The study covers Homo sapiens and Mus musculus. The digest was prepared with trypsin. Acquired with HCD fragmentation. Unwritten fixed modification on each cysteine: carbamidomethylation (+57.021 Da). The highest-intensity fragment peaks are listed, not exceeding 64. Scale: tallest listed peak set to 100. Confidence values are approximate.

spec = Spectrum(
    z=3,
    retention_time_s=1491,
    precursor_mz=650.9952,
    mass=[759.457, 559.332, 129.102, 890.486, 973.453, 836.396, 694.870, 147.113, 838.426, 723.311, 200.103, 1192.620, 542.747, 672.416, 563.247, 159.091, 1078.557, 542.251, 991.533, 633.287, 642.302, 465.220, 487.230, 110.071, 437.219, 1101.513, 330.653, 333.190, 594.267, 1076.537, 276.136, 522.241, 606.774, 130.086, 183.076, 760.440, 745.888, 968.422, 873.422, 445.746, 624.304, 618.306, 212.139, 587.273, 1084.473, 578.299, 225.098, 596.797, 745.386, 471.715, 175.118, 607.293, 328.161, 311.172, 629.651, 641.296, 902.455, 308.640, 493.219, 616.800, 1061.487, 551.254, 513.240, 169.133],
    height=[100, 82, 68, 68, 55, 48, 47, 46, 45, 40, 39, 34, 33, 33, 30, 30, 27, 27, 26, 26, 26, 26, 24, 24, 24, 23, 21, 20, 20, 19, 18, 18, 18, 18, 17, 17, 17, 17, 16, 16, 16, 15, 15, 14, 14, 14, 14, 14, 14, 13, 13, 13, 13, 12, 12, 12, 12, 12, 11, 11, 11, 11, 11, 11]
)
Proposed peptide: M[Oxidation]KGETPVNSTMSIGQARK [confident]
Modifications: oxidation on M1
Chemical formula: C79H139N25O28S2
Calculated mass: 1949.9663 Da
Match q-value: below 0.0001
Protein match: Guanine nucleotide-binding protein G(I)/G(S)/G(O) subunit gamma-3 (GNG3, P63215)
Taxon: Homo sapiens
Interpreted peaks:
y1-H2O: 129.102
y1-NH3: 130.086
y1: 147.113
int QA: 200.103
b2-CH4SO: 212.139
b2: 276.136
int PVN: 311.172
b6^2+: 330.653
y8^2+: 445.746
b9-H2O^2+: 471.715
b10-H2O^2+: 522.241
y5: 559.332
b5: 563.247
y11^2+: 596.797
b6-H2O: 642.302
y6: 672.416
y13^2+: 694.870
y14^2+: 745.386
y14^2+ iso1: 745.888
y7: 759.457
y16^2+: 838.426
b8: 873.422
y8: 890.486
y17^2+: 902.455
y9: 991.533
b10: 1061.487
y10: 1078.557
y11: 1192.620